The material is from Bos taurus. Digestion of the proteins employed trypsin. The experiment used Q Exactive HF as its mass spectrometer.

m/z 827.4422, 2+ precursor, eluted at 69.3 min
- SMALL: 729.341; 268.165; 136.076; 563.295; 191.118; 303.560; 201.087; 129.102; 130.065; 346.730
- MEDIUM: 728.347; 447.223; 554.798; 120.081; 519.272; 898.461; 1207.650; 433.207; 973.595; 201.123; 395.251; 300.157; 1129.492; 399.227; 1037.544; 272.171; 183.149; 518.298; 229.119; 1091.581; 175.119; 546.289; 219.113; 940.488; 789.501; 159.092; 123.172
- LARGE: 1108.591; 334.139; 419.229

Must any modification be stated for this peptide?
No, there is none to report.

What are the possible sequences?
FADIVPLGLPHMTSR
ID confidence: 99%

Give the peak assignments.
[(120.081, "imm(F)"), (175.119, "y1"), (191.118, "a2"), (201.123, "int. DI-CO"), (219.113, "b2"), (229.119, "int. DI"), (268.165, "int. PLG"), (300.157, "int. ADI"), (334.139, "b3"), (419.229, "a4"), (447.223, "b4"), (518.298, "a5"), (546.289, "b5"), (554.798, "y10^2"), (728.347, "y6"), (898.461, "y8"), (1091.581, "y10-NH3"), (1108.591, "y10"), (1207.650, "y11")]

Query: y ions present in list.
y1, y6, y8, y10 and y11.

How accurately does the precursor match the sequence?
Error -0.6 ppm vs. calculated m/z 827.4427.

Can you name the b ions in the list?
b2, b3, b4 and b5.

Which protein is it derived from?
Cytochrome P450 2D14 (CYP2D14, Q01361), residues 369 to 383; number of other genes with the same peptide: 2.